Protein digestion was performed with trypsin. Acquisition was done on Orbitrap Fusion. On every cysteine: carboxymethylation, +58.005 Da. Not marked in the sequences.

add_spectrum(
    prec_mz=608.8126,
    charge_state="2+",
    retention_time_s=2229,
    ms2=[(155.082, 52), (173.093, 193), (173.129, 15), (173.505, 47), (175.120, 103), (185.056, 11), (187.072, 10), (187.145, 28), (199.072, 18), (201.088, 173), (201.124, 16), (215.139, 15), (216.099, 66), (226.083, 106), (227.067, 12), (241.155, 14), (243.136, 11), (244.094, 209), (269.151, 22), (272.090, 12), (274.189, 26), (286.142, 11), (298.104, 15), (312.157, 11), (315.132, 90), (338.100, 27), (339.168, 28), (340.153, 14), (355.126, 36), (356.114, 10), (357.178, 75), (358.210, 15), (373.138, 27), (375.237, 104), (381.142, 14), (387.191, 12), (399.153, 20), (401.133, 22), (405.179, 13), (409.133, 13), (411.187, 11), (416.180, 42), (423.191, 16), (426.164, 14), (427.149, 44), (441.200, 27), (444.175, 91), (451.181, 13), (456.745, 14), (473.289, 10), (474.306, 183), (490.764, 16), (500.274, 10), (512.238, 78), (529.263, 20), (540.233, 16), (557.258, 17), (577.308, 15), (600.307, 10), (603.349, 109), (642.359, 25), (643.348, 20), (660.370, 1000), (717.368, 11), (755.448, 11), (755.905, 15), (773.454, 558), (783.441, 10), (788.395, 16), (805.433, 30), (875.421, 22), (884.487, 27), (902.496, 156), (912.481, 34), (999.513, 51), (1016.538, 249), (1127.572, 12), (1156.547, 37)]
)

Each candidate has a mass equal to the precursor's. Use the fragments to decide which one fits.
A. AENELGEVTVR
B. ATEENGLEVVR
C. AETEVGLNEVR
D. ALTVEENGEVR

Option A.

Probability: 99%
Fragment assignments:
ion	m/z
y6	660.370
y7	773.454
y9	1016.538
internal-EN	244.094
a2	173.093
y4	474.306
b2	201.088
y8	902.496
y5	603.349
internal-EN-18	226.083
y3	375.237
y1	175.120
b4	444.175
b3	315.132
internal-NEL	357.178
internal-EN-28	216.099
y9-17	999.513
b4-17	427.149
a4	416.180
internal-ENE-18	355.126
internal-NEL-18	339.168
y8-18	884.487
internal-ENE	373.138
y2	274.189
y6-18	642.359
a5	529.263
y6-17	643.348
b5	557.258
internal-VT	201.124
b5-17	540.233
y3-17	358.210
internal-VT-28	173.129
b3-17	298.104
internal-EL-28	215.139
b4-18	426.164
y10-18	1127.572
internal-GEVT	387.191
internal-GEV	286.142
internal-EL	243.136
y7-18	755.448
prec-17^2	600.307
internal-GE	187.072